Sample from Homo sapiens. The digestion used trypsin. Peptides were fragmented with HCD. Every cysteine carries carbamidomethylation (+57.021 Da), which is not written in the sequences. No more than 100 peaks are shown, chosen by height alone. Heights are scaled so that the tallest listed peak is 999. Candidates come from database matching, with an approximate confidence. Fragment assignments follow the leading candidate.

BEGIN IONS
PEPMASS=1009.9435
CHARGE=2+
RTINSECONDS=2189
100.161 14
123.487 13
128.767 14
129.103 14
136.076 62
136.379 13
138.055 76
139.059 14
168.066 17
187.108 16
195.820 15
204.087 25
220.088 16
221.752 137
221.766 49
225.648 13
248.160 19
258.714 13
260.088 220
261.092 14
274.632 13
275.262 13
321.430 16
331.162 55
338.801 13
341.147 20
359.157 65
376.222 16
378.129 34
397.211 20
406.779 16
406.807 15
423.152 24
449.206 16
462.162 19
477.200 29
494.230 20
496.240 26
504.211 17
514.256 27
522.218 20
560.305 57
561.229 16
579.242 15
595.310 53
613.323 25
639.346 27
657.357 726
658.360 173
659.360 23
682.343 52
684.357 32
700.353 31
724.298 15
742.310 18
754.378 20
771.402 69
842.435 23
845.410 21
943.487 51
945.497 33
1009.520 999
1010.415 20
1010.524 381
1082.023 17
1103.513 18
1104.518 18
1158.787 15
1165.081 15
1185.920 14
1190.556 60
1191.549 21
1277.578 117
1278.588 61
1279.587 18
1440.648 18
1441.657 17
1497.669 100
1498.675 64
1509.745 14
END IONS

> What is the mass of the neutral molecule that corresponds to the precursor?
The calculation (m/z − 1.00728) × 2 returns 2017.872 Da.

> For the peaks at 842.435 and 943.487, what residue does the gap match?
Gap 101.052: threonine (T), residue mass 101.048.

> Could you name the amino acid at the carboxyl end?
Lysine, K.

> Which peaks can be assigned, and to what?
[(248.160, "y2 +TK"), (376.222, "y3 +Q"), (560.305, "y5 +PS"), (657.357, "y6 +P"), (771.402, "y7 +N"), (842.435, "y8 +A"), (943.487, "y9 +T"), (1103.513, "y10 +C"), (1190.556, "y11 +S"), (1277.578, "y12 +S"), (1440.648, "y13 +Y"), (1497.669, "y14 +G"), (260.088, "b3 +SGD"), (359.157, "b4 +V"), (522.218, "b5 +Y"), (579.242, "b6 +G"), (742.310, "b7 +Y"), (129.103, "y1-H2O"), (639.346, "y6-H2O"), (754.378, "y7-NH3"), (341.147, "b4-H2O"), (504.211, "b5-H2O"), (561.229, "b6-H2O"), (724.298, "b7-H2O"), (331.162, "a4"), (136.076, "imm(Y)"), (261.092, "b3 13C"), (658.360, "y6 13C"), (659.360, "y6 13C2"), (1104.518, "y10 13C"), (1278.588, "y12 13C"), (1279.587, "y12 13C2"), (1441.657, "y13 13C"), (1498.675, "y14 13C")]

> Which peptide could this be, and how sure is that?
SGDVYGYSSCTANPPSQTK (0.99)

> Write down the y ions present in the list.
y2, y3, y5, y6, y7, y8, y9, y10, y11, y12, y13 and y14.

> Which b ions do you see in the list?
b3, b4, b5, b6 and b7.

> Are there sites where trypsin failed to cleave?
Zero missed sites.

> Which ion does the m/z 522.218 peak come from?
The signal at m/z 522.218 is annotated b5: the first 5 residues (SGDVY), charge 1+.